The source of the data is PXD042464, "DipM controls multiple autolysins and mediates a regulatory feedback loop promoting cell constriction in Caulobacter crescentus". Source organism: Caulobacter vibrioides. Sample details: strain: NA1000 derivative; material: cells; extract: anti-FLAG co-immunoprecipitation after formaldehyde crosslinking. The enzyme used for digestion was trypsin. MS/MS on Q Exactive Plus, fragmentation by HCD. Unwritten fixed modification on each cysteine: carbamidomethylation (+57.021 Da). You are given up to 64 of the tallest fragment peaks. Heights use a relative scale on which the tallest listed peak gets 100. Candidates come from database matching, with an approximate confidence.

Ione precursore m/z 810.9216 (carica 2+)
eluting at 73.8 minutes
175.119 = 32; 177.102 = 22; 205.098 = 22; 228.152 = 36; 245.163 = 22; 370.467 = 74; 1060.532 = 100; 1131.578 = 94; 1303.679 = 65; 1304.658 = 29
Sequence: GFITAAADDLITWAR
Probability: 0.90
Runners-up: none
PTMs: none
Formula: C74H113N19O22
Monoisotopic mass: 1619.8308 Da
Mass error: -1.3 ppm
Precursor neutral mass: 1619.829 Da
Residues whose order the peaks leave open: G1-F2, T4-A5, A7-A14
Marked peaks:
1060.532	y9
1131.578	y10
1303.679	y12
175.119	y1
177.102	a2
205.098	b2